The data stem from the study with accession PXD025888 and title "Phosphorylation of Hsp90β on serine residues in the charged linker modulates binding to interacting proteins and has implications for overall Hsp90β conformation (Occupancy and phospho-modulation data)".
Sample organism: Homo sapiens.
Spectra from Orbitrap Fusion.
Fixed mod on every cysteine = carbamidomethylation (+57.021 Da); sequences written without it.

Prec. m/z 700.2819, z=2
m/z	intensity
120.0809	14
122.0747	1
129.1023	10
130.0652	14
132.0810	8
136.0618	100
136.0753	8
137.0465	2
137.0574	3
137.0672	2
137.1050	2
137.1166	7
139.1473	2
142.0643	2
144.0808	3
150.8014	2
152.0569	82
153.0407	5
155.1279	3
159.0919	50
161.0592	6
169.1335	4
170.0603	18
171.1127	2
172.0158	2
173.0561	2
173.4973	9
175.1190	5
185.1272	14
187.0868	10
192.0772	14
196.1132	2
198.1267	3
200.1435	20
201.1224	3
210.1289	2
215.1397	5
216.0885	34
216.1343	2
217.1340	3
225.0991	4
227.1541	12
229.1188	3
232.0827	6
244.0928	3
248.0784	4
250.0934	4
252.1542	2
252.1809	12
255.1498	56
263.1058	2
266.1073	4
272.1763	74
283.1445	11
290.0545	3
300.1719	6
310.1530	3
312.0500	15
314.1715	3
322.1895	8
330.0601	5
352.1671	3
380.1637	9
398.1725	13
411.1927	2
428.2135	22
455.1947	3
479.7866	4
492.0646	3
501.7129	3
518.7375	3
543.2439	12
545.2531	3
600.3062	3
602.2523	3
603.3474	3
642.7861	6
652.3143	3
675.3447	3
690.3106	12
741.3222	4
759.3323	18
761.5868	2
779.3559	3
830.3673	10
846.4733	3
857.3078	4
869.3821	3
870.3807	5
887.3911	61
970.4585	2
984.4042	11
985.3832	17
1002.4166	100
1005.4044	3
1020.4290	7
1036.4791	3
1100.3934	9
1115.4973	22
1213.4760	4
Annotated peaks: 185.1272 y1; 314.1715 y2; 428.2135 y3; 690.3106 y5; 1100.3934 y9; 1213.4760 y10; 300.1719 b2; 411.1927 y3-NH3; 380.1637 y6-H3PO4^2+; 830.3673 y7-H3PO4; 887.3911 y8-H3PO4; 1002.4166 y9-H3PO4; 501.7129 y9-H3PO4^2+; 1115.4973 y10-H3PO4; 272.1763 a2; 173.0561 int(DG); 201.1224 int(LD-CO); 229.1188 int(LD); 244.0928 int(NE); 263.1058 int(FD); 120.0809 imm. F; 159.0919 imm. W
Proposed peptides:
1. WLDGAS[+79.9663]FDNER[+10.0083] [99%]
Mods: phosphorylation on S6 and a heavy SILAC label on R11
Theoretical neutral mass: 1398.5481 Da
Mass error: +0.8 ppm
Backbone bonds with an ion: 6 of 10
Protein: E3 ubiquitin-protein ligase UBR5 (UBR5, O95071)
Protein's organism: Homo sapiens
Measured neutral mass: 1398.549 Da